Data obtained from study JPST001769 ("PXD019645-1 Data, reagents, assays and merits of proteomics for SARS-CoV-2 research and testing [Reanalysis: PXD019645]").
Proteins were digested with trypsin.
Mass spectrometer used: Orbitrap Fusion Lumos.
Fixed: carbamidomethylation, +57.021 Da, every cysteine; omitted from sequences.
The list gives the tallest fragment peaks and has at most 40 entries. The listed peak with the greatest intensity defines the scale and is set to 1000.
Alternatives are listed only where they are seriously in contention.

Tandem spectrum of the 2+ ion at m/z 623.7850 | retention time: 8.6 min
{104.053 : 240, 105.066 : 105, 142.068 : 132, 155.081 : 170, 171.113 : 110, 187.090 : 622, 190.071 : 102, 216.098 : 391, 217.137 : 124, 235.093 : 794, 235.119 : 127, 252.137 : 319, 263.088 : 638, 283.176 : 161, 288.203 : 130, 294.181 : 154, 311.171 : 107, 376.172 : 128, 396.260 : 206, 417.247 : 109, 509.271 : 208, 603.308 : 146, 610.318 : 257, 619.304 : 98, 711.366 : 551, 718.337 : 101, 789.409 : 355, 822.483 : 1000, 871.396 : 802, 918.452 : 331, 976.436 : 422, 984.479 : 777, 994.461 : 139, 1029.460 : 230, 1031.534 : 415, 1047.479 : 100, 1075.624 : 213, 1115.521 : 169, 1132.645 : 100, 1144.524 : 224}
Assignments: {"294.181": "y2 +FK", "509.271": "y4 +SQ", "610.318": "y5 +T", "711.366": "y6 +T", "871.396": "y7 +C", "984.479": "y8 +L", "1115.521": "y9 +M", "263.088": "b2 +MM", "376.172": "b3 +L", "235.093": "a2", "216.098": "int. SQ", "104.053": "M immonium"}
Call: MMLCTTSQFK
Reliability: 99%
Molecular formula: C52H87N13O16S3; Monoisotopic mass: 1245.5556 Da; Precursor error: -0.1 ppm; Share of listed intensity explained: 44%; Order taken from the database: S7-Q8, F9-K10